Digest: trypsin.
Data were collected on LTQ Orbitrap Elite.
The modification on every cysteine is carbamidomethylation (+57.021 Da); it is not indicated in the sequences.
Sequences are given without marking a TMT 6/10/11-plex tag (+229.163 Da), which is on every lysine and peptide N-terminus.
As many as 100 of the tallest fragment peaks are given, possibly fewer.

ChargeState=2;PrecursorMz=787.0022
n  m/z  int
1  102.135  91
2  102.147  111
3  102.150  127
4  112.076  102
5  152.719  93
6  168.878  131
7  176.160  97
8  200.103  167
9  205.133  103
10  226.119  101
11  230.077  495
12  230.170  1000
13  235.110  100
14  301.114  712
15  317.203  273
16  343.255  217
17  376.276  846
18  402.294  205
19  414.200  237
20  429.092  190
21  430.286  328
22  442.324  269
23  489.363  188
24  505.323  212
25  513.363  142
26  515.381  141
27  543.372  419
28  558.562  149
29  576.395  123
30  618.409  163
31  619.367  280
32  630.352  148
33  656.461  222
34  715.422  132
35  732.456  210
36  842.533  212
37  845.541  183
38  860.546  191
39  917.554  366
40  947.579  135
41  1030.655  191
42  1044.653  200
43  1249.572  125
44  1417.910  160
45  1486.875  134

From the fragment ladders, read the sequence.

The precursor appears at m/z 787.0022 with charge 2+; its neutral mass is 1571.990 Da.

From a start of water plus a proton (19.018), the y ions read from the C-terminal end:
y1 376.276: +357.258 = K(+229.16)
y2 505.323: +129.047 = E
y3 618.409: +113.086 = L/I
y5 860.546: +242.137 = a gap (could be E + L/I, in either order)
y6 917.554: +57.008 = G
y7 1030.655: +113.101 = L/I
MH+ minus the last y ion: 542.34 = a gap, left open

b series from the N-terminal end, starting value H+ (1.007):
b1 317.203: +316.196 = S with the terminal +229.16
b2 430.286: +113.083 = L/I
b3 543.372: +113.086 = L/I
b4 656.461: +113.089 = L/I
b? 842.533: +186.072 = a gap (could be W, or A + D, or E + G, in either order)

Between the cleavages of b 842.533 and y 860.546, by the precursor mass: 129.07 = E
Between the cleavages of b 842.533 and y 618.409, by the precursor mass: 113.06 = L/I

Matched peptide: SILIGEILEK. Calculated mass: 1571.990 Da. These steps cannot tell L from I.

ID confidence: 99%
Annotated peaks: 317.203 b1, 376.276 y1, 402.294 a2, 430.286 b2, 505.323 y2, 515.381 a3, 543.372 b3, 618.409 y3, 656.461 b4, 842.533 b6, 860.546 y5, 917.554 y6, 1030.655 y7